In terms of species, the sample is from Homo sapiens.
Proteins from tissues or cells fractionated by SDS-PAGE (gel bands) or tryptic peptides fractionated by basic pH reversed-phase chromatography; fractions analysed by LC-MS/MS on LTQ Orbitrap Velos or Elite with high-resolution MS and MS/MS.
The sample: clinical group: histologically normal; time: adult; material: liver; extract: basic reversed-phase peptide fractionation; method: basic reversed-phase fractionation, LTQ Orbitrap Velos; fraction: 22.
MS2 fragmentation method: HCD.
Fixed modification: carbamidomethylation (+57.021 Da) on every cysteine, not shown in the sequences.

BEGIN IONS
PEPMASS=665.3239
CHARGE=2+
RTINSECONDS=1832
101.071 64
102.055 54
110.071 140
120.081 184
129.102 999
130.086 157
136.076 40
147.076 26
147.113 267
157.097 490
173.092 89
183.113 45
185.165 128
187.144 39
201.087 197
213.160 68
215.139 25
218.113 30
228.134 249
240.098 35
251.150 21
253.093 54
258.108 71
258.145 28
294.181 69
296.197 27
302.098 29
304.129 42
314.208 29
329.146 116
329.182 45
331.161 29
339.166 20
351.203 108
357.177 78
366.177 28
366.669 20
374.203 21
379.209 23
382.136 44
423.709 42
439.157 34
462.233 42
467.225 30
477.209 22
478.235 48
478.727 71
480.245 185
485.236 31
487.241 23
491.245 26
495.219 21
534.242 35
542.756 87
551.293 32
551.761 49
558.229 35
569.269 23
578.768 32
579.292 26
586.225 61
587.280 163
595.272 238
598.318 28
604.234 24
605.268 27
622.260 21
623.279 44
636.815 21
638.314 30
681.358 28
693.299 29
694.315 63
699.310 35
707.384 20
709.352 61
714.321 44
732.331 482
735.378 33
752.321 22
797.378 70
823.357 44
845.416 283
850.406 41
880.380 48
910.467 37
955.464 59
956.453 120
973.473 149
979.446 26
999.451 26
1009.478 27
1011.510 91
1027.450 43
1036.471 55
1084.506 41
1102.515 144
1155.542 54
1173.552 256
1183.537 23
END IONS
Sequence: GVAEQLHN[+0.9840]EGFK (secure)
Calculated monoisotopic mass: 1328.6361 Da
Matched intensity: 80%
Bond coverage: 11 of 11
Source protein: Carbamoyl-phosphate synthase [ammonia], mitochondrial (CPS1, P31327)
Location: 1376-1387
Measured neutral mass: 1328.633 Da
Marked peaks: {"Imm-Q": 101.071, "Imm-E": 102.055, "Imm-H": 110.071, "Imm-F": 120.081, "a(2)": 129.102, "y(1)-NH3": 130.086, "y(1)": 147.113, "b(2)": 157.097, "internal AE-CO": 173.092, "internal AE": 201.087, "b(3)": 228.134, "internal EQ-H2O": 240.098, "internal LH": 251.150, "internal HN[+0.9840]": 253.093, "internal EQ": 258.108, "y(2)": 294.181, "internal N[+0.9840]EG": 302.098, "internal AEQ": 329.146, "a(4)": 329.182, "b(4)-H2O": 339.166, "y(3)": 351.203, "b(4)": 357.177, "internal LHN[+0.9840]": 366.177, "y(6)++": 366.669, "internal QLH": 379.209, "internal HN[+0.9840]E": 382.136, "internal HN[+0.9840]EG": 439.157, "y(4)-H2O": 462.233, "b(5)-H2O": 467.225, "y(8)-H2O++": 478.235, "y(8)-NH3++": 478.727, "y(4)": 480.245, "b(5)": 485.236, "y(8)++": 487.241, "internal LHN[+0.9840]E": 495.219, "y(9)-H2O++": 542.756, "y(9)++": 551.761, "y(10)-NH3++": 578.768, "y(10)++": 587.280, "y(5)": 595.272, "b(6)": 598.318, "y(11)++": 636.815, "a(7)": 707.384, "y(6)-H2O": 714.321, "y(6)": 732.331, "b(7)": 735.378, "y(7)": 845.416, "b(8)": 850.406, "y(8)-H2O": 955.464, "y(8)-NH3": 956.453, "y(8)": 973.473, "b(9)": 979.446, "b(10)": 1036.471, "y(9)-H2O": 1084.506, "y(9)": 1102.515, "y(10)-H2O": 1155.542, "y(10)": 1173.552, "b(11)": 1183.537}